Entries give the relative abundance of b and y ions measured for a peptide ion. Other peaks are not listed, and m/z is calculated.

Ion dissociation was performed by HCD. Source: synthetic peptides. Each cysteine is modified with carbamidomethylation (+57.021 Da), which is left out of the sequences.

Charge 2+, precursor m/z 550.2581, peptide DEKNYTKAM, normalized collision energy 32
-----
150.058 Th / 100 (y1+)
221.095 Th / 88 (y2+)
245.077 Th / 26 (b2+)
349.190 Th / 56 (y3+)
373.172 Th / 13 (b3+)
428.223 Th / 61 (y7++)
440.214 Th / 6 (b7++)
450.238 Th / 39 (y4+)
475.733 Th / 57 (b8++)
487.215 Th / 35 (b4+)
492.745 Th / 35 (y8++)
613.301 Th / 33 (y5+)
650.278 Th / 29 (b5+)
727.344 Th / 64 (y6+)
751.326 Th / 41 (b6+)
855.439 Th / 29 (y7+)
879.421 Th / 17 (b7+)
950.458 Th / 8 (b8+)
-----

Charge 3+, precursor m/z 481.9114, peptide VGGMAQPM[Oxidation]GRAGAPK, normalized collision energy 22
-----
157.097 Th / 11 (b2+)
214.119 Th / 5 (b3+)
244.166 Th / 2 (y2+)
345.159 Th / 3 (b4+)
416.196 Th / 2 (b5+)
450.740 Th / 25 (y9++)
514.769 Th / 11 (y10++)
544.255 Th / 3 (b6+)
550.287 Th / 40 (y11++)
615.808 Th / 8 (y12++)
644.318 Th / 48 (y13++)
672.829 Th / 100 (y14++)
900.472 Th / 3 (y9+)
-----

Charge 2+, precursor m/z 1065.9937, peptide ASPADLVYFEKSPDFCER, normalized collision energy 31
-----
159.076 Th / 5 (b2+)
175.119 Th / 31 (y1+)
256.129 Th / 12 (b3+)
304.162 Th / 5 (y2+)
327.166 Th / 10 (b4+)
442.193 Th / 28 (b5+)
464.192 Th / 11 (y3+)
555.277 Th / 64 (b6+)
611.261 Th / 100 (y4+)
654.346 Th / 40 (b7+)
657.793 Th / 3 (y10++)
726.288 Th / 6 (y5+)
739.324 Th / 13 (y11++)
788.859 Th / 4 (y12++)
817.409 Th / 10 (b8+)
823.340 Th / 76 (y6+)
845.401 Th / 11 (y13++)
902.914 Th / 4 (y14++)
910.372 Th / 96 (y7+)
964.477 Th / 7 (b9+)
978.938 Th / 4 (b17++)
986.959 Th / 12 (y16++)
1038.467 Th / 63 (y8+)
1093.520 Th / 4 (b10+)
1167.510 Th / 43 (y9+)
1308.647 Th / 5 (b12+)
1314.578 Th / 53 (y10+)
1477.642 Th / 74 (y11+)
1576.710 Th / 21 (y12+)
1689.794 Th / 4 (y13+)
-----

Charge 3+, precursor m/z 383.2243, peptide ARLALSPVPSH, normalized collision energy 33
-----
156.077 Th / 100 (y1+)
170.584 Th / 2 (y3++)
228.146 Th / 8 (b2+)
243.109 Th / 37 (y2+)
268.645 Th / 7 (y5++)
306.695 Th / 3 (b6++)
312.161 Th / 1 (y6++)
340.162 Th / 92 (y3+)
341.230 Th / 8 (b3+)
355.221 Th / 3 (b7++)
412.267 Th / 46 (b4+)
439.230 Th / 11 (y4+)
525.351 Th / 39 (b5+)
536.283 Th / 6 (y5+)
612.383 Th / 38 (b6+)
623.315 Th / 1 (y6+)
-----

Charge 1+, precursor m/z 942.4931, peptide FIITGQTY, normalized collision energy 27
-----
182.081 Th / 13 (y1+)
261.160 Th / 100 (b2+)
283.129 Th / 27 (y2+)
374.244 Th / 50 (b3+)
411.187 Th / 19 (y3+)
468.209 Th / 7 (y4+)
475.292 Th / 49 (b4+)
532.313 Th / 15 (b5+)
569.257 Th / 47 (y5+)
660.372 Th / 30 (b6+)
682.341 Th / 30 (y6+)
761.419 Th / 25 (b7+)
795.425 Th / 1 (y7+)
-----

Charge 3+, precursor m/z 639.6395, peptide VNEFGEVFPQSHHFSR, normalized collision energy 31
-----
175.119 Th / 6 (y1+)
214.119 Th / 37 (b2+)
262.151 Th / 6 (y2+)
343.161 Th / 25 (b3+)
409.219 Th / 12 (y3+)
498.244 Th / 79 (y8++)
546.278 Th / 25 (y4+)
571.778 Th / 48 (y9++)
621.312 Th / 18 (y10++)
683.337 Th / 12 (y5+)
685.834 Th / 12 (y11++)
714.344 Th / 36 (y12++)
770.369 Th / 21 (y6+)
787.879 Th / 27 (y13++)
852.400 Th / 13 (y14++)
898.428 Th / 5 (y7+)
995.481 Th / 100 (y8+)
1142.549 Th / 23 (y9+)
-----

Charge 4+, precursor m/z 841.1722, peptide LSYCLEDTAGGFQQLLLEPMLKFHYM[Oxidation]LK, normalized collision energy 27
-----
147.113 Th / 3 (y1+)
201.123 Th / 9 (b2+)
260.197 Th / 1 (y2+)
364.187 Th / 3 (b3+)
407.232 Th / 2 (y3+)
524.217 Th / 16 (b4+)
560.307 Th / 2 (y13+++)
570.296 Th / 3 (y4+)
598.002 Th / 3 (y14+++)
637.301 Th / 9 (b5+)
640.688 Th / 2 (y15+++)
662.351 Th / 47 (y10++)
683.374 Th / 7 (y16+++)
707.354 Th / 4 (y5+)
726.873 Th / 27 (y11++)
732.397 Th / 5 (y17+++)
751.404 Th / 9 (y18+++)
766.344 Th / 15 (b6+)
770.411 Th / 10 (y19+++)
783.415 Th / 66 (y12++)
794.090 Th / 9 (y20+++)
827.773 Th / 4 (y21+++)
839.957 Th / 100 (y13++)
854.423 Th / 6 (y6+)
866.115 Th / 4 (y22+++)
881.371 Th / 11 (b7+)
896.499 Th / 62 (y14++)
909.129 Th / 5 (y23+++)
946.824 Th / 4 (y24+++)
960.528 Th / 53 (y15++)
982.419 Th / 6 (b8+)
1000.167 Th / 4 (y25+++)
1024.557 Th / 24 (y16++)
1053.456 Th / 8 (b9+)
1098.091 Th / 6 (y17++)
1110.477 Th / 5 (b10+)
1126.602 Th / 7 (y18++)
1155.113 Th / 23 (y19++)
1167.499 Th / 13 (b11+)
1190.631 Th / 8 (y20++)
1241.155 Th / 3 (y21++)
1298.669 Th / 4 (y22++)
1314.567 Th / 5 (b12+)
1323.695 Th / 8 (y10+)
1442.626 Th / 5 (b13+)
1570.684 Th / 2 (b14+)
-----

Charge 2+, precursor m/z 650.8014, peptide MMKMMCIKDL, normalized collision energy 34
-----
132.102 Th / 20 (y1+)
247.129 Th / 31 (y2+)
263.088 Th / 31 (b2+)
375.224 Th / 100 (y3+)
391.183 Th / 36 (b3+)
488.308 Th / 27 (y4+)
519.761 Th / 53 (y8++)
522.224 Th / 53 (b4+)
585.281 Th / 18 (y9++)
653.264 Th / 11 (b5+)
813.295 Th / 24 (b6+)
910.419 Th / 49 (y7+)
926.379 Th / 23 (b7+)
1038.514 Th / 97 (y8+)
1169.555 Th / 22 (y9+)
-----

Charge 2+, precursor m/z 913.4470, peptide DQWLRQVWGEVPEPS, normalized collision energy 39
-----
106.050 Th / 2 (y1+)
203.103 Th / 100 (y2+)
244.093 Th / 7 (b2+)
332.145 Th / 1 (y3+)
429.198 Th / 6 (y4+)
430.172 Th / 5 (b3+)
528.266 Th / 1 (y5+)
543.256 Th / 2 (b4+)
556.785 Th / 1 (b8++)
585.296 Th / 1 (b9++)
649.817 Th / 1 (b10++)
699.352 Th / 5 (b11++)
699.357 Th / 5 (b5+)
827.416 Th / 4 (b6+)
926.484 Th / 5 (b7+)
1112.564 Th / 2 (b8+)
1169.585 Th / 3 (b9+)
1298.628 Th / 16 (b10+)
1397.696 Th / 1 (b11+)
-----

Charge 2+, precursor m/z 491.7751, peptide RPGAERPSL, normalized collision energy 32
-----
132.102 Th / 5 (y1+)
219.134 Th / 4 (y2+)
254.161 Th / 11 (b2+)
311.183 Th / 3 (b3+)
316.187 Th / 29 (y3+)
334.185 Th / 45 (b6++)
382.220 Th / 7 (b4+)
382.712 Th / 3 (b7++)
413.725 Th / 31 (y8++)
426.228 Th / 27 (b8++)
472.288 Th / 9 (y4+)
511.262 Th / 24 (b5+)
667.363 Th / 6 (b6+)
672.367 Th / 5 (y6+)
729.389 Th / 26 (y7+)
826.442 Th / 100 (y8+)
-----